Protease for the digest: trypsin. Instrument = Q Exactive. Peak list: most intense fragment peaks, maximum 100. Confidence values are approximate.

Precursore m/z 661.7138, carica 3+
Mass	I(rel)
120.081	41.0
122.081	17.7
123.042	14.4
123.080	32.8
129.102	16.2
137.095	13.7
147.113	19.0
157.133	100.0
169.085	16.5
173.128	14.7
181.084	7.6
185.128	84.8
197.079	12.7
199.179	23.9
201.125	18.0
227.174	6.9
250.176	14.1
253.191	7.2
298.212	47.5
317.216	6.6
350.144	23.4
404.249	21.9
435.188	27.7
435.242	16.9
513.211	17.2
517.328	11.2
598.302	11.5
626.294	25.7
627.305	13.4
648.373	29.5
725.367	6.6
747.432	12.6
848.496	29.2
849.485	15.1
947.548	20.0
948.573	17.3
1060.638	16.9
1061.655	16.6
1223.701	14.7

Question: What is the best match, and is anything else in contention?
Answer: ALLLPDHYLVTVMLSGIK - secure

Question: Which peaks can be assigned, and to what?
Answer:
y1	147.113
y3	317.216
y4	404.249
y5	517.328
y6	648.373
y7	747.432
y8	848.496
y9	947.548
y10	1060.638
y11	1223.701
b2	185.128
b3	298.212
y1-H2O	129.102
a2	157.133
int LL-CO	199.179
int LL	227.174
int PDH	350.144
int PDHYL	626.294